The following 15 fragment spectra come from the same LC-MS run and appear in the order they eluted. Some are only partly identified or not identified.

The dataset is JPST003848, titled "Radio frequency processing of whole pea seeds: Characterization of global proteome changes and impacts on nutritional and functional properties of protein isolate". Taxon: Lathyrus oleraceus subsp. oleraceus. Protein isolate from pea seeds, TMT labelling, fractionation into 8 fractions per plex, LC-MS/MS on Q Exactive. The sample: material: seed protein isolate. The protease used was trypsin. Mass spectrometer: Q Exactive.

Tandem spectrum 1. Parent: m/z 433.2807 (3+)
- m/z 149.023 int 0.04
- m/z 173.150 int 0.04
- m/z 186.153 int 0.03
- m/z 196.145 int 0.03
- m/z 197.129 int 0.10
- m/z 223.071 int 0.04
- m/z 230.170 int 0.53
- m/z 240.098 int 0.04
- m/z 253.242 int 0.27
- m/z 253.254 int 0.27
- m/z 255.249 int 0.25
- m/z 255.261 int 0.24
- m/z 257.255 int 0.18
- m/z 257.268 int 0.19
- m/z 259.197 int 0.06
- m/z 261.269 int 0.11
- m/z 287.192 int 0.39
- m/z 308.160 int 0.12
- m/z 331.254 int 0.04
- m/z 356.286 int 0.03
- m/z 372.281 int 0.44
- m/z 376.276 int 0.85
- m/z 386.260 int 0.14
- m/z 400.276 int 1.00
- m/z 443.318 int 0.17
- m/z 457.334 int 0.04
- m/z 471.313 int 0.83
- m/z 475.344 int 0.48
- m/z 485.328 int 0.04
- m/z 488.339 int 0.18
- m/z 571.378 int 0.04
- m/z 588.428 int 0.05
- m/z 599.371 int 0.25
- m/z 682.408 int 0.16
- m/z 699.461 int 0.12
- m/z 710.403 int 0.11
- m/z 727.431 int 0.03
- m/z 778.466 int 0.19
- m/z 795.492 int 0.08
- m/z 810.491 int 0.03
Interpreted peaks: y1 (376.276); y2 (475.344); y3 (588.428); y4 (699.461); b1 (287.192); b2 (400.276); b3 (471.313); b4 (599.371); b5 (710.403); y2-H2O (457.334); y5-NH3 (810.491); a1 (259.197); a2 (372.281); a3 (443.318); a4 (571.378); a5 (682.408); internal-QQ[-17.0265] (240.098); tag ion (230.170)
What it could be:
* [+229.1629]-GLAQQ[-17.0265]LVK[+229.1629], probability 75%

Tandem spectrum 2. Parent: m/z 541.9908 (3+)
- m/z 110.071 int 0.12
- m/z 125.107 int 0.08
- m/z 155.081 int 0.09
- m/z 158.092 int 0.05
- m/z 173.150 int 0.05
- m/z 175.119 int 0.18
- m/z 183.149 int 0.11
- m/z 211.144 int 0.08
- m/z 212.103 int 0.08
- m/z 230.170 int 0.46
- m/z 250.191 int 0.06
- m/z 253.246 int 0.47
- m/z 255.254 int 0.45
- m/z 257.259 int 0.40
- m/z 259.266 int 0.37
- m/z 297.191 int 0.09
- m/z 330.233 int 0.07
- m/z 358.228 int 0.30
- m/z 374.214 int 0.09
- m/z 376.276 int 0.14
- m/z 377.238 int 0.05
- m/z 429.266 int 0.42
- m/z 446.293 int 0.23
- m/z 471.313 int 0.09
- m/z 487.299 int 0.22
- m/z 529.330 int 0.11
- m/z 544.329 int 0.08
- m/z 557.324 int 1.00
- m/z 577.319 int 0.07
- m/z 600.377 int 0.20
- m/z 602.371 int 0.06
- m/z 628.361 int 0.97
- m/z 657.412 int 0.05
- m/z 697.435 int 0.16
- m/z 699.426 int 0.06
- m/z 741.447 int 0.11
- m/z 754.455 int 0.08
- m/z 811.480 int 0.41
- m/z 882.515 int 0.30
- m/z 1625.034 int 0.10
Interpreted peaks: y1 (175.119); y3 (374.214); y4 (487.299); y5 (600.377); y6 (697.435); y7 (754.455); y8 (811.480); y9 (882.515); b1 (358.228); b2 (429.266); b3 (557.324); b4 (628.361); b5 (741.447); y1-NH3 (158.092); a1 (330.233); a3 (529.330); internal-GP (155.081); internal-PL-CO (183.149); internal-PL (211.144); internal-GGP (212.103); tag ion (230.170)
What it could be:
* [+229.1629]-QAQALAGGPLIQAR isolated at M+1, probability 99%
PTMs: a TMT 6/10/11-plex tag on the N-terminus
Formula: C68[13C]4H124N21[15N]O20
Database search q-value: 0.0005

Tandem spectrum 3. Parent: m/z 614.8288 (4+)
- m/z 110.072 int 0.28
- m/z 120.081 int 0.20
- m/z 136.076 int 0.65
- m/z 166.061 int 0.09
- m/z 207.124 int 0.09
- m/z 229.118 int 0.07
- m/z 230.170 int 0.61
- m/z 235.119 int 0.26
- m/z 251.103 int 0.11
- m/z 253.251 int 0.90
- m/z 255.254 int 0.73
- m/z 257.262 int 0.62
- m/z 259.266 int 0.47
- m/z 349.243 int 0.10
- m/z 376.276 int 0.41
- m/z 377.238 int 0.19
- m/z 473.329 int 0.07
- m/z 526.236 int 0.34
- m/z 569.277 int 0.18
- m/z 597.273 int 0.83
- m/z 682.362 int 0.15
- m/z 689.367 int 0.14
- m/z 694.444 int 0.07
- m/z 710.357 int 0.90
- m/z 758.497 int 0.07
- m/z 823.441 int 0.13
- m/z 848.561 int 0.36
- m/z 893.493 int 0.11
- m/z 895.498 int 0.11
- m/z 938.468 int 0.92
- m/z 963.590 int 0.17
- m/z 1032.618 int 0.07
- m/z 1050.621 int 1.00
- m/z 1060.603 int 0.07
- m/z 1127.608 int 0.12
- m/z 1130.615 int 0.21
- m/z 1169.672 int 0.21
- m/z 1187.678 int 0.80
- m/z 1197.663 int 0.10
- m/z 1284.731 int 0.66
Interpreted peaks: y1 (376.276); y3 (848.561); y4 (963.590); y5 (1050.621); y6 (1187.678); y7 (1284.731); b1 (377.238); b2 (526.236); b3 (597.273); b4 (710.357); b5 (823.441); b6 (938.468); y5-H2O (1032.618); y6-H2O (1169.672); a1 (349.243); a3 (569.277); a4 (682.362); internal-PH-CO (207.124); internal-ID (229.118); internal-PH (235.119); H immonium (110.072); F immonium (120.081); Y immonium (136.076); tag ion (230.170)
What it could be:
* [+229.1629]-FC[+45.9877]ALIDYAPHSN[+0.9840]K[+229.1629]DK[+229.1629], probability 90%

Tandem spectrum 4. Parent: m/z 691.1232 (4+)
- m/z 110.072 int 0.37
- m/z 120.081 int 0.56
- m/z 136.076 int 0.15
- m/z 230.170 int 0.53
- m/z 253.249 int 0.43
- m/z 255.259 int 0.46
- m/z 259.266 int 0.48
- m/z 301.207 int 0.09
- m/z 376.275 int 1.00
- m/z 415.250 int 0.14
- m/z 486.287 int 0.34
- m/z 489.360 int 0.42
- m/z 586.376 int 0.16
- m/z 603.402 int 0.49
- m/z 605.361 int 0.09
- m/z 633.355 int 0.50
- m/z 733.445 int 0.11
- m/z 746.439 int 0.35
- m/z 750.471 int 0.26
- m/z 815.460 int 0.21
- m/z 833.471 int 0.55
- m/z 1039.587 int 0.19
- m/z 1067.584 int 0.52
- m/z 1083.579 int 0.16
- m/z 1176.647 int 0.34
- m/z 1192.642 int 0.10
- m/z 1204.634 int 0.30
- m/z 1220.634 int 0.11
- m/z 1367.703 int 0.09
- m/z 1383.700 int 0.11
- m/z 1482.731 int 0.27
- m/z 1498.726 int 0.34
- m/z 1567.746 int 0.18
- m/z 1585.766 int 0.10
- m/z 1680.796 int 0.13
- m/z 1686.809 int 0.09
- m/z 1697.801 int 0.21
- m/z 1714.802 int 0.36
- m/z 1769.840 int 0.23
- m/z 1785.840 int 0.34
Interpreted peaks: y1 (376.275); y2 (489.360); y3 (603.402); y4 (750.471); b1 (301.207); b2 (415.250); b3 (486.287); b4 (633.355); b5 (746.439); b6 (833.471); b8 (1083.579); b9 (1220.634); b10 (1383.700); b11 (1498.726); b12 (1585.766); b13 (1714.802); b14 (1785.840); y3-NH3 (586.376); y4-NH3 (733.445); b6-H2O (815.460); b12-H2O (1567.746); a4 (605.361); a9 (1192.642); a13 (1686.809); H immonium (110.072); F immonium (120.081); Y immonium (136.076); tag ion (230.170)
What it could be:
* [+229.1629]-ANAFLSPH[+15.9949]HYDSEAILFNIK[+229.1629], probability 30%
* [+229.1629]-ANAFLSP[+15.9949]HHYDSEAILFNIK[+229.1629], probability 25%
* [+229.1629]-ANAFLSPHH[+15.9949]YDSEAILFNIK[+229.1629], probability 20%
The fragments leave the site open.

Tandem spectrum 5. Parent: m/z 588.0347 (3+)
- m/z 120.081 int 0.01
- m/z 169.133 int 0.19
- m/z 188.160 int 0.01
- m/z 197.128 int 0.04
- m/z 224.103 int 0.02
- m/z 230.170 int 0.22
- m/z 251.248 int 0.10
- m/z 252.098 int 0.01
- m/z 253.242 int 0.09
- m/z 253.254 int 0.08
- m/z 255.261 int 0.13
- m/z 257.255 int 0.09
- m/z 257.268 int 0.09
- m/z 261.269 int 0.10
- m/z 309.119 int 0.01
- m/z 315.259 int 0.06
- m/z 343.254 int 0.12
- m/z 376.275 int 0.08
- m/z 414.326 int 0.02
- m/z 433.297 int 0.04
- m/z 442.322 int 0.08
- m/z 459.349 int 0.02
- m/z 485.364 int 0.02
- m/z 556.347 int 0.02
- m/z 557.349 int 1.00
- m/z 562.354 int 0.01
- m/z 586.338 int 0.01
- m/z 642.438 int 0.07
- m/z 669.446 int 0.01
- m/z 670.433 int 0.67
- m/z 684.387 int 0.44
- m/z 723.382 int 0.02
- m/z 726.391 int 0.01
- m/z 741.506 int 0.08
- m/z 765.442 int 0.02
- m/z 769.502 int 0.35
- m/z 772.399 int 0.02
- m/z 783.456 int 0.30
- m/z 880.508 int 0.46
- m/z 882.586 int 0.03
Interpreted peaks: y1 (376.275); y2 (433.297); y5 (684.387); y6 (783.456); y7 (880.508); b1 (343.254); b2 (442.322); b3 (557.349); b4 (670.433); b5 (769.502); b6 (882.586); a1 (315.259); a2 (414.326); a4 (642.438); a5 (741.506); internal-PV-CO (169.133); internal-PV (197.128); internal-N[-17.0265]GP (252.098); internal-N[-17.0265]GPG (309.119); tag ion (230.170)
What it could be:
* [+229.1629]-LVDLVIPVN[-17.0265]GPGK[+229.1629], probability 70%

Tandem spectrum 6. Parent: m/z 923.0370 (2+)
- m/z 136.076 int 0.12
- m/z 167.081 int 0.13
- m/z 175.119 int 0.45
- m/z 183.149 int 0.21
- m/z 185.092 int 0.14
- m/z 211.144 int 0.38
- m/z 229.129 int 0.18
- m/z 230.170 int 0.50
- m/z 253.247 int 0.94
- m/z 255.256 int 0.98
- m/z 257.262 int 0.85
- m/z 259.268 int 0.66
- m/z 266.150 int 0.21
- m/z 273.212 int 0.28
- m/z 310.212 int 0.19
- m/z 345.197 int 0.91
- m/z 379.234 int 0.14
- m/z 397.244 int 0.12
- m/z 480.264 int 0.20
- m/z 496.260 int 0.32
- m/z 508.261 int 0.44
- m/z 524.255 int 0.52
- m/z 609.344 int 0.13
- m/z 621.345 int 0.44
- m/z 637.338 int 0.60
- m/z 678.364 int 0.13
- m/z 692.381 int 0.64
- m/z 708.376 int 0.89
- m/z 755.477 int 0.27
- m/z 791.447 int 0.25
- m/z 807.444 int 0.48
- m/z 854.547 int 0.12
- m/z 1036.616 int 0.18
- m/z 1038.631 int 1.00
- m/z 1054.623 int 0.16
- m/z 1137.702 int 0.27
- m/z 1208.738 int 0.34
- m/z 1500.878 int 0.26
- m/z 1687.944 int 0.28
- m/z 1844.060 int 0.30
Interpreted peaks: no assignments
What it could be: not identified

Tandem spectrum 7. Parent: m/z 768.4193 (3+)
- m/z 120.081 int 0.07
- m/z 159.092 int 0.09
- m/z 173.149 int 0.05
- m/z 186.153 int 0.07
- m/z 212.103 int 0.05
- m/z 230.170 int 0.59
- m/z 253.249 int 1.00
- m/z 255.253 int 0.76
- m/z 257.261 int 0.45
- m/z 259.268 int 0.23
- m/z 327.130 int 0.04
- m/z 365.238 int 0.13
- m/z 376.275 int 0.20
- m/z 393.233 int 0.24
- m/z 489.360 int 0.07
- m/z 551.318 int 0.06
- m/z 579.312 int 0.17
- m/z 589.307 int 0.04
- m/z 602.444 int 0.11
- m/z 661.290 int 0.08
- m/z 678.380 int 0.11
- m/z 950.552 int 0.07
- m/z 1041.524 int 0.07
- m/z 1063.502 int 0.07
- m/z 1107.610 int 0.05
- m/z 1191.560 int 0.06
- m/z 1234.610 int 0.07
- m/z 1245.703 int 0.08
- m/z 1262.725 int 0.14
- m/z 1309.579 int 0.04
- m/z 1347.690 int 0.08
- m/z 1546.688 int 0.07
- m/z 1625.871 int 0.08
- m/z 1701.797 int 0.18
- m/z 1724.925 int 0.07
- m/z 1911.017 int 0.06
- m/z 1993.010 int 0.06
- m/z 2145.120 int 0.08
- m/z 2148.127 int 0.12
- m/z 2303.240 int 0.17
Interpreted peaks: y1 (376.275); y2 (489.360); y3 (602.444); y12 (1625.871); y13 (1724.925); y14 (1911.017); b1 (393.233); b2 (579.312); b3 (678.380); b6 (1063.502); b7 (1191.560); b12 (1701.797); a1 (365.238); a2 (551.318); p (2303.240); internal-PND (327.130); F immonium (120.081); W immonium (159.092); tag ion (230.170)
What it could be:
* [+229.1629]-YWVFTDQALPNDLIK[+229.1629] + a sodium ion in place of a proton (+21.982 Da) (site open), probability 90%

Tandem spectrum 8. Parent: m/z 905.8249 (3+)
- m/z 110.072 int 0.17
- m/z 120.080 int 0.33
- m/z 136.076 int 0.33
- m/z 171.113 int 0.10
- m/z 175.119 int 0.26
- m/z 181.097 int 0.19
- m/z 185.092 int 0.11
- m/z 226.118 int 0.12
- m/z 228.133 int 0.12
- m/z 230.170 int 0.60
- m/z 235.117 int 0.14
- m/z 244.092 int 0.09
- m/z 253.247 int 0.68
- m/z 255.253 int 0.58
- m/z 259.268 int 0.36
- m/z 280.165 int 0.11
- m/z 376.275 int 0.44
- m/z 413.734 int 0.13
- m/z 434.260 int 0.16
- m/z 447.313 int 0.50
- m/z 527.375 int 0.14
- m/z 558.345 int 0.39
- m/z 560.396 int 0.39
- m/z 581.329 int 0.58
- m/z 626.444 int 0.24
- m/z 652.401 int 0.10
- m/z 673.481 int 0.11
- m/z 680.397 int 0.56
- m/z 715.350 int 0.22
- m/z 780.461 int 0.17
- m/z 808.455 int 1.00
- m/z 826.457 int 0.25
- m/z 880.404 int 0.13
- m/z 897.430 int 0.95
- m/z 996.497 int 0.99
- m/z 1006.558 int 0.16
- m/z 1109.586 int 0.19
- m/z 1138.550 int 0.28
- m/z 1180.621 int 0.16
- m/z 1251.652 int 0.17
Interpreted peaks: y1 (376.275); y2 (447.313); y3 (560.396); y4 (673.481); b2 (434.260); b3 (581.329); b4 (680.397); b5 (808.455); b7 (1006.558); a4 (652.401); a5 (780.461); F immonium (120.080); tag ion (230.170)
What it could be:
* [+229.1629]-GFFVQPTVFSNVQDDMLIAK[+229.1629] isolated at M+1, probability 90%
PTMs: a TMT 6/10/11-plex tag on the N-terminus and a TMT 6/10/11-plex tag on K20
Formula: C120[13C]8H198N26[15N]2O34S

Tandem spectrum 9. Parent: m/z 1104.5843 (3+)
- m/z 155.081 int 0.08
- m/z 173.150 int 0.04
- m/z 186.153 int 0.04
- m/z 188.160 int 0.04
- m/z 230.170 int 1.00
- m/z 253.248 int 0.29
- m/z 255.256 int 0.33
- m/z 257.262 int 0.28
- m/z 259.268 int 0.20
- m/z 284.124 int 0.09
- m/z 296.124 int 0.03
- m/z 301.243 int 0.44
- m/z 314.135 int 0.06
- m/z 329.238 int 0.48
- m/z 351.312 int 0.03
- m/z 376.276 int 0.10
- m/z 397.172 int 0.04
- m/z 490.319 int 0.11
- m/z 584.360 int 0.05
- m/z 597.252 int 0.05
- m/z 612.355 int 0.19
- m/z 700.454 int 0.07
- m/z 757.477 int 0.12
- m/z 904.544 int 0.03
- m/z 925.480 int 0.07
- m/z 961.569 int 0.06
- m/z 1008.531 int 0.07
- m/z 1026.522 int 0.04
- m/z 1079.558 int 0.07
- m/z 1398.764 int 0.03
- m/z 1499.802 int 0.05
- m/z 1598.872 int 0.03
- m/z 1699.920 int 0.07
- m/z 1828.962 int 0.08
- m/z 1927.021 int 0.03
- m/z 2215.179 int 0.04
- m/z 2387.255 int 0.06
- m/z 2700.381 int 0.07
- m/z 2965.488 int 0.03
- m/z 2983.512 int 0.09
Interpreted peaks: no assignments
What it could be: no peptide assigned

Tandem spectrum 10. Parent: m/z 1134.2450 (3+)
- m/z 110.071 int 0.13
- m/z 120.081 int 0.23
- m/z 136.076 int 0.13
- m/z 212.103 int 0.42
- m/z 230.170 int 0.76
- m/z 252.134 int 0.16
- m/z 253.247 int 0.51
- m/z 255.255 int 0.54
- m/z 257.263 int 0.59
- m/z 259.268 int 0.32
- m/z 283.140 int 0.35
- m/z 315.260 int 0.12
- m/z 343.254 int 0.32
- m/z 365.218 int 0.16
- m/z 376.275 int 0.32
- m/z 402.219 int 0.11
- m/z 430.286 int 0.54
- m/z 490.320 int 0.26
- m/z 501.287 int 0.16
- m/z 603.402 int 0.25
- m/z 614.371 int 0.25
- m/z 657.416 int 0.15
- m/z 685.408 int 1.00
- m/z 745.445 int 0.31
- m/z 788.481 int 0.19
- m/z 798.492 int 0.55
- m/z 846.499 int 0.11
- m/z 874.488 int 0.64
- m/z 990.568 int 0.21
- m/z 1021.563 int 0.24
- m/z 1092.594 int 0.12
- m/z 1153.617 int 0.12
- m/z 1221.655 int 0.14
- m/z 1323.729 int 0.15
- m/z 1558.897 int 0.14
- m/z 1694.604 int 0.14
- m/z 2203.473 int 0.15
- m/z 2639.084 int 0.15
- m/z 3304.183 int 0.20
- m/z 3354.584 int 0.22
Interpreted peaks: y1 (376.275); y2 (490.320); y3 (603.402); y5 (788.481); y7 (990.568); y8 (1153.617); y10 (1323.729); b1 (343.254); b2 (430.286); b5 (745.445); b6 (874.488); b7 (1021.563); b8 (1092.594); y4-NH3 (657.416); a1 (315.260); F immonium (120.081); Y immonium (136.076); tag ion (230.170)
What it could be:
* [+229.1629]-LSPFAEFAESGDSNPN[+0.9840]ALGLYMANALNK[+229.1629], probability 35%
* [+229.1629]-LSPFAEFAESGDSN[+0.9840]PNALGLYMANALNK[+229.1629], probability 35%
* [+229.1629]-LSPFAEFAESGDSNPNALGLYMANALNK[+229.1629] isolated at M+1, probability 20%
The extra dalton could be deamidation or an isotope peak.
Source protein: 12-oxophytodienoate reductase 11 (PsOPR4, Q76FR8)

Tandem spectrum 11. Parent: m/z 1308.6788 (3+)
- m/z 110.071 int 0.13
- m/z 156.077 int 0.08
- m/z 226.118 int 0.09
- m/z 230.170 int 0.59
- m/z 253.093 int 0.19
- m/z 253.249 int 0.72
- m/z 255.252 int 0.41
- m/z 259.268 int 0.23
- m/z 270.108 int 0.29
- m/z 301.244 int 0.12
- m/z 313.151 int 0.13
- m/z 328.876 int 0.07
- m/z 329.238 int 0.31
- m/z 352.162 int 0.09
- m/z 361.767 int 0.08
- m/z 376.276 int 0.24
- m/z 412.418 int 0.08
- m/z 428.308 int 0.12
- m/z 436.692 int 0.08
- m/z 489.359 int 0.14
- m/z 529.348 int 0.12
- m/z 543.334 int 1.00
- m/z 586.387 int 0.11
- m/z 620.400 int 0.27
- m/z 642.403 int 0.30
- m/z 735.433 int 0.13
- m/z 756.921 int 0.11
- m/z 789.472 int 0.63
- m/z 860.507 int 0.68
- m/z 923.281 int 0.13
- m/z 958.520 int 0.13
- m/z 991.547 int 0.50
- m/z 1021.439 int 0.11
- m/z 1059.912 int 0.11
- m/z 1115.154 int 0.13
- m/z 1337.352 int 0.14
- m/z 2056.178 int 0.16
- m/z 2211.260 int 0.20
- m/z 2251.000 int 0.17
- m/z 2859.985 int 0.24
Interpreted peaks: y1 (376.276); y2 (489.359); y3 (620.400); y4 (735.433); b1 (329.238); b2 (428.308); b3 (543.334); b4 (642.403); b5 (789.472); b6 (860.507); b7 (991.547); a1 (301.244); internal-PQ (226.118); internal-DH (253.093); internal-PQS (313.151); internal-VDH (352.162); H immonium (110.071); tag ion (230.170)
What it could be:
* [+229.1629]-VVDVFAMPQSGTGVSVEAVDHVFQTNMLDMLK[+229.1629] isolated at M+1, probability 80%

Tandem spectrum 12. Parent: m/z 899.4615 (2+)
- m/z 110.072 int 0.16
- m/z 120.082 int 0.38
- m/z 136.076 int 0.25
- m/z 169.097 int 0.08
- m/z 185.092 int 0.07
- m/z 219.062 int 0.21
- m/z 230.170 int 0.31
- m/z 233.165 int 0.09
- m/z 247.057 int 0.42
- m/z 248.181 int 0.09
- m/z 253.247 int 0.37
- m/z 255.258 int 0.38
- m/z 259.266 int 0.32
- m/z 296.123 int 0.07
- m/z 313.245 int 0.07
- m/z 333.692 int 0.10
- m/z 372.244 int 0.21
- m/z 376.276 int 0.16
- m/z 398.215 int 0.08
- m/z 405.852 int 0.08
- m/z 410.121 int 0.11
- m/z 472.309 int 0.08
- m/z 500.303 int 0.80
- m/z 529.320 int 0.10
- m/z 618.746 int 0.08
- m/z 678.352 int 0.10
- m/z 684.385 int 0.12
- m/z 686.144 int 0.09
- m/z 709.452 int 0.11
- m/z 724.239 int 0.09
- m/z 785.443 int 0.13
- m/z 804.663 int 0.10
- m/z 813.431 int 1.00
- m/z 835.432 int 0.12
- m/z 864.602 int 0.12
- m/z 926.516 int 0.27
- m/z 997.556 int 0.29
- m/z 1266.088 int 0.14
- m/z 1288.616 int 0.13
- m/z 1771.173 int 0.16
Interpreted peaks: b2 (372.244); b3 (500.303); b5 (684.385); b6 (813.431); b7 (926.516); b8 (997.556); a3 (472.309); internal-AP (169.097); internal-PS (185.092); internal-PC[+45.9877]-CO (219.062); internal-PC[+45.9877] (247.057); internal-PC[+45.9877]Y (410.121); F immonium (120.082); Y immonium (136.076); tag ion (230.170)
What it could be:
* [+229.1629]-AAQPSEIAPC[+45.9877]YLFL, probability 65%

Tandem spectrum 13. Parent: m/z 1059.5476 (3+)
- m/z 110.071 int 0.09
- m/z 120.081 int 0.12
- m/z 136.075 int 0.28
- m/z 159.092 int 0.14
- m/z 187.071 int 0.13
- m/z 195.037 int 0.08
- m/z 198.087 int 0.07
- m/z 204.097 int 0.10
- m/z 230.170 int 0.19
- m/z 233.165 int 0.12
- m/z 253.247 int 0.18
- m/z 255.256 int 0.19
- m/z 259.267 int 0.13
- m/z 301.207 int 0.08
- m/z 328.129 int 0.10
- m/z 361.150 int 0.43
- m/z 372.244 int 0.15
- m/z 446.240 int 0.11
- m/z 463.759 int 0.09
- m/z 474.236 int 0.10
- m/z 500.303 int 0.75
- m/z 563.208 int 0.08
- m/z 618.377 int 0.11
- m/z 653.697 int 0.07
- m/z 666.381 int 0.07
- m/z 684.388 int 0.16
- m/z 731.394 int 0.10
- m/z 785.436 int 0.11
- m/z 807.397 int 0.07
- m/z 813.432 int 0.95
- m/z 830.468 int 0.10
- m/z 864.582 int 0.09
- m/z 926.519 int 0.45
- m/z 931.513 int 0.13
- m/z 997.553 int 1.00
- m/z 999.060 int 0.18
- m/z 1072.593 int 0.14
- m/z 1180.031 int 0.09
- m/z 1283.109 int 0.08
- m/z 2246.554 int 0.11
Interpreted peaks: y4 (618.377); y10 (1072.593); b5 (731.394); b6 (830.468); b7 (931.513); W immonium (159.092); tag ion (230.170)
What it could be:
* [+229.1629]-LADAMVTWIESWDELNPAGASAANGK[+229.1629] isolated at M+1, probability 60%

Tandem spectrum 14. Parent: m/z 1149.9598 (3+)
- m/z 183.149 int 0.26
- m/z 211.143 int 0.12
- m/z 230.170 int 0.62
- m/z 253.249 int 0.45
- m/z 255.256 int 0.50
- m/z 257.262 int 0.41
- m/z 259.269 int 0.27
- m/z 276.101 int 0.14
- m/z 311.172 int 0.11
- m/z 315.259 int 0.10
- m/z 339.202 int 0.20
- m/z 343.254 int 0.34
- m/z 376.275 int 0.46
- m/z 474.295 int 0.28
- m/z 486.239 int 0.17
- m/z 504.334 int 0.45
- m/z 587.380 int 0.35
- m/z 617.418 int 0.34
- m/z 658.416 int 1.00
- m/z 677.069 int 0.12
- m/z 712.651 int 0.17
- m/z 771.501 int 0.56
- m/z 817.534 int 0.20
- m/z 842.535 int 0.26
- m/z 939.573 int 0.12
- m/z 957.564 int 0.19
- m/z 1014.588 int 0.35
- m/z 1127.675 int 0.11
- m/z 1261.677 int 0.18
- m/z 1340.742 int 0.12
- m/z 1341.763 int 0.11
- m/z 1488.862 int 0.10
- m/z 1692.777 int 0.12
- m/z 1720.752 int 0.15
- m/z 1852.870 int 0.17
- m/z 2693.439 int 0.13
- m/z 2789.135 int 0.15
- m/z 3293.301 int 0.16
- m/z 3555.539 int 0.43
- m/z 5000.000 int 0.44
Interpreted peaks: y1 (376.275); y2 (504.334); y3 (617.418); y5 (817.534); b1 (343.254); b2 (474.295); b3 (587.380); b4 (658.416); b5 (771.501); b6 (842.535); b7 (957.564); b8 (1014.588); b9 (1127.675); b12-H2O (1340.742); a1 (315.259); internal-PI-CO (183.149); internal-PI (211.143); internal-QM[+15.9949] (276.101); internal-PIQ (339.202); internal-PIQM[+15.9949] (486.239); tag ion (230.170)
What it could be:
* [+229.1629]-IMLAIADGLGSSPIQM[+15.9949]VLEDDSQSLLQK[+229.1629] isolated at M+1, probability 70%
* [+229.1629]-IMLAIADGLGSSP[+15.9949]IQMVLEDDSQSLLQK[+229.1629] isolated at M+1, probability 15%
The fragments leave the site open.
Source protein: EF-hand domain-containing protein (KIW84_044709, A0A9D4XIE0)

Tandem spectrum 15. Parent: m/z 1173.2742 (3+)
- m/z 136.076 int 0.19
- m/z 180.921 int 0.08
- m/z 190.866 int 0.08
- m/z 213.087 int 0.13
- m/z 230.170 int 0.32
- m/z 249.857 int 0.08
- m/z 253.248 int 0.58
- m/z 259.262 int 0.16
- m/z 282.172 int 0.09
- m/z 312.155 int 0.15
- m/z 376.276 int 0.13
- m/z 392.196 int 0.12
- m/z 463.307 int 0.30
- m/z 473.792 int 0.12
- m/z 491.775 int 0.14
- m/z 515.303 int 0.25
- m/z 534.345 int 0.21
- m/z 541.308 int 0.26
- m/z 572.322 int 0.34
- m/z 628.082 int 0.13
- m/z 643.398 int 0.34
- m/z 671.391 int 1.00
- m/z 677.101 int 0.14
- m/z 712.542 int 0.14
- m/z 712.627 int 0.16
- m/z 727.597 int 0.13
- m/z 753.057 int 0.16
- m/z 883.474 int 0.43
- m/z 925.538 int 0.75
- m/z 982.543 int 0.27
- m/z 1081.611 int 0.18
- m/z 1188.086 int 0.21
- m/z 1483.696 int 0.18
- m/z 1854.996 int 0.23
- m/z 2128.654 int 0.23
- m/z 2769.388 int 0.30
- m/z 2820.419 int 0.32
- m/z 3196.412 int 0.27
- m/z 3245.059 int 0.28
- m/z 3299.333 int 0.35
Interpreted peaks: y1 (376.276); y2 (463.307); y3 (534.345); y6 (925.538); b3 (515.303); b4 (572.322); b5 (671.391); b7 (883.474); b8 (982.543); b9 (1081.611); a5 (643.398); internal-PD (213.087); internal-VPD (312.155); internal-PFF (392.196); Y immonium (136.076); tag ion (230.170)
What it could be:
* [+229.1629]-GLN[+0.9840]GVPDVVEC[+45.9877]SYVQSNIISELPFFASK[+229.1629], probability 85%
Source protein: Malate dehydrogenase (KIW84_044187, A0A9D5AQ33)